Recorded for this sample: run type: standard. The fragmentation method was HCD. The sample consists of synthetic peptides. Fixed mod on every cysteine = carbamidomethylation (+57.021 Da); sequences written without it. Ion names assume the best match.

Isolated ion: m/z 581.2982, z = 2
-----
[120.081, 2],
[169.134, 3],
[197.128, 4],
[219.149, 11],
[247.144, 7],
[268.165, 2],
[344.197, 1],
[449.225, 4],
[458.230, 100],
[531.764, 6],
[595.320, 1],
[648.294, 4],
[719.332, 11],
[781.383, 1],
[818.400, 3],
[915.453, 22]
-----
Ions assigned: y5 at 648.294, y6 at 719.332, y7 at 818.400, y8 at 915.453, y8^2+ at 458.230, y9^2+ at 531.764, b2 at 247.144, b3 at 344.197, y8-18^2+ at 449.225, a2 at 219.149, int PV-28 at 169.134, int PV at 197.128, int PVA at 268.165, imm F at 120.081
Peptide matches: {"VFPVATEQDR": "99%"}
PTMs: none; Chemical formula: C51H80N14O17; Calculated monoisotopic mass: 1160.5826 Da; Matched intensity: 99%; Observed mass: 1160.582 Da